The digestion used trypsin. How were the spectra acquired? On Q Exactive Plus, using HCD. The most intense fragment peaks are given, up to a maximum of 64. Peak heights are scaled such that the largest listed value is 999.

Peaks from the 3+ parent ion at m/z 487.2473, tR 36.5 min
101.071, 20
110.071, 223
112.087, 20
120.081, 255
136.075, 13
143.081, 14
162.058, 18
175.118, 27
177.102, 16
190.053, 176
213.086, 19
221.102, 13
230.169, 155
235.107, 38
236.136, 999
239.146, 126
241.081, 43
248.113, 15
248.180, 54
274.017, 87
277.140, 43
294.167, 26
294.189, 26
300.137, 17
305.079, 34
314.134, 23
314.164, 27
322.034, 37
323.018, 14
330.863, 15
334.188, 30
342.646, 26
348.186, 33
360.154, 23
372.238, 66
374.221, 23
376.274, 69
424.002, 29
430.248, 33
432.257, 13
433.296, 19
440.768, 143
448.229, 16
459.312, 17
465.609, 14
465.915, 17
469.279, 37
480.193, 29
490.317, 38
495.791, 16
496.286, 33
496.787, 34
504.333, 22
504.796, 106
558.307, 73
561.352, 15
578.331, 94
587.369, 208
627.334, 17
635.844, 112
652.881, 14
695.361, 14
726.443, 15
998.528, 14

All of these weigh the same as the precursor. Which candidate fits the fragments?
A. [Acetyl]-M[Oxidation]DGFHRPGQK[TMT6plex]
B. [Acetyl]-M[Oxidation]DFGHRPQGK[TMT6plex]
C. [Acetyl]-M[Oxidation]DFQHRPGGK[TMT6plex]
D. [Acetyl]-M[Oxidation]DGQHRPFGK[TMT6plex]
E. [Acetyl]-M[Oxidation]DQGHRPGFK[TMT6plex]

The answer is C, [Acetyl]-M[Oxidation]DFQHRPGGK[TMT6plex]. Counting the matched b and y ions gives 7 for A, 8 for B, 12 for C, 6 for D and 5 for E.

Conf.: near certain
What each peak is:
376.274,y1
433.296,y2
490.317,y3
587.369,y4
294.189,y4++
372.238,y5++
440.768,y6++
504.796,y7++
578.331,y8++
635.844,y9++
190.053,b1
305.079,b2
726.443,y5-NH3
432.257,y6-NH3++
496.286,y7-NH3++
627.334,y9-NH3++
241.081,b2-CH4SO
162.058,a1
465.915,precursor-CH4SO+++
294.167,HR internal
101.071,immonium Q
110.071,immonium H
112.087,immonium R-NH3
120.081,immonium F
230.169,intact tag
496.787,y7-NH3++ iso1